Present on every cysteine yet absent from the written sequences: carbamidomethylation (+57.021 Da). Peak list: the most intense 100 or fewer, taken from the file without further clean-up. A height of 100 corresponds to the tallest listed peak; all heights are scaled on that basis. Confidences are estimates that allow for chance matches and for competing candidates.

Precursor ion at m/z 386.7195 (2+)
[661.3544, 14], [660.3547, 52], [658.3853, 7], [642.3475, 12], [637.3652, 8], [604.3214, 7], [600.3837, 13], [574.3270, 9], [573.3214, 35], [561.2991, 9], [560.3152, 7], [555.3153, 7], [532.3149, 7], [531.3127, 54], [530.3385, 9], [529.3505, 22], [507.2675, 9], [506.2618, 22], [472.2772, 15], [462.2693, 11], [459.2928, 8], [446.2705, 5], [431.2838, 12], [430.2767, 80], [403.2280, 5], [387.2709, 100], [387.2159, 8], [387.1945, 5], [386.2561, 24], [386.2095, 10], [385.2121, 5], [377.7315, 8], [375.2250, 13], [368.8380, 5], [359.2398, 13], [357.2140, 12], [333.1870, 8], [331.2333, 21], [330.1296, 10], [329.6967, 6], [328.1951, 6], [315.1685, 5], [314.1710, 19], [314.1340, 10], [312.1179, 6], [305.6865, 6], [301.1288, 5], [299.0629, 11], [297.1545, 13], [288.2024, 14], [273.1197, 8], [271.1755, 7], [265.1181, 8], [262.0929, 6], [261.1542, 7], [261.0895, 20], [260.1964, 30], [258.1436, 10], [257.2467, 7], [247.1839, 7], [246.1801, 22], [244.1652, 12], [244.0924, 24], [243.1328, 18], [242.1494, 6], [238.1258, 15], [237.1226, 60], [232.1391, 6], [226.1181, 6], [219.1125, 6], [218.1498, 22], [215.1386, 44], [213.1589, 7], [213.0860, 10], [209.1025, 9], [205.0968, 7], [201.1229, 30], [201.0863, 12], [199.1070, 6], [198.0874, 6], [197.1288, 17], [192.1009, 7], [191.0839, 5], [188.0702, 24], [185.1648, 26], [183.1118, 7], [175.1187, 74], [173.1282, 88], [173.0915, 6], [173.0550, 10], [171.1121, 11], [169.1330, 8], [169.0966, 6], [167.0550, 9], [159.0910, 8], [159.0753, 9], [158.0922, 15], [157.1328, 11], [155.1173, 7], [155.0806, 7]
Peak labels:
y1-NH3	158.0922
b2	173.0550
y1	175.1187
b3	244.0924
y2-NH3	271.1755
y2	288.2024
y3	359.2398
y4	430.2767
y4 isotope	431.2838
y5	529.3505
y6	600.3837
Possible identities:
1) GDAVAAIR (0.99)
Precursor error: +0.7 ppm
Matched intensity: 18%
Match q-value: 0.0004
Order not fixed by the main ion series: G1-D2

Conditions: Organism: Nicotiana benthamiana. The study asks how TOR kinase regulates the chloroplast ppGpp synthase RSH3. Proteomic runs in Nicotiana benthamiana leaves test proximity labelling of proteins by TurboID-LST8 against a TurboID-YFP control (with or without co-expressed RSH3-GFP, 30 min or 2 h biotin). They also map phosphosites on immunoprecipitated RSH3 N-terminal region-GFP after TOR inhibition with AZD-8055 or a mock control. Sample details: material: leaf; treatment: biotin labelling; time: 2 h; extract: streptavidin enrichment of biotinylated proteins. The protein sample was treated with trypsin for digestion. Mass spectrometer Q Exactive, fragmentation HCD.